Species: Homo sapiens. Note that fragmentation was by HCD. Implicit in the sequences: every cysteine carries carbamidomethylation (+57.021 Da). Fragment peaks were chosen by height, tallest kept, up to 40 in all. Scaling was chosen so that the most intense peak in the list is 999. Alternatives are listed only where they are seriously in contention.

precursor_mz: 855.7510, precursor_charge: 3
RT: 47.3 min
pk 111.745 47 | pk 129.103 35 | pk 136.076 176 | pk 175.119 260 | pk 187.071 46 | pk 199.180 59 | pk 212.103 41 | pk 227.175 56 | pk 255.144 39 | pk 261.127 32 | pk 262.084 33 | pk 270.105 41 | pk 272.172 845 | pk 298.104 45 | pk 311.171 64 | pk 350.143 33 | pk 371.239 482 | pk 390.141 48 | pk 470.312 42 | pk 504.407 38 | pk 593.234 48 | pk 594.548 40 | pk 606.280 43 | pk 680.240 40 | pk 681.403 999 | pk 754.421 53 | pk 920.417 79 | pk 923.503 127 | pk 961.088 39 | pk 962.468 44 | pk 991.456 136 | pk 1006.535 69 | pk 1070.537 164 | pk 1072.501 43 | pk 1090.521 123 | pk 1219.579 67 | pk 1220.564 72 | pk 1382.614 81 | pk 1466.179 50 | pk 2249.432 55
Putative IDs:
* GELPHDQDVVEYIM[+15.9949]NQPNVVPR: almost certain
Molecular formula: C111H173N31O37S | Calculated monoisotopic mass: 2564.2329 Da | Share of listed intensity explained: 81% | Source protein: UDP-glucose:glycoprotein glucosyltransferase 1 (UGGT1, Q9NYU2) | Location: 673-694 | Order not fixed by the main ion series: G1-E2, L3-V9, N15-Q16, P17-N18
Peaks accounted for:
imm. Y 136.076
y1 175.119
b2 187.071
PN internal 212.103
y2-NH3 255.144
IM[+15.9949] internal 261.127
M[+15.9949]N internal 262.084
y2 272.172
PNV internal 311.171
PHD internal 350.143
y3 371.239
M[+15.9949]NQ internal 390.141
y4 470.312
PHDQD internal 593.234
y6 681.403
y8 923.503
b9 991.456
y9 1070.537
b10-H2O 1072.501
b10 1090.521
b11 1219.579
b12 1382.614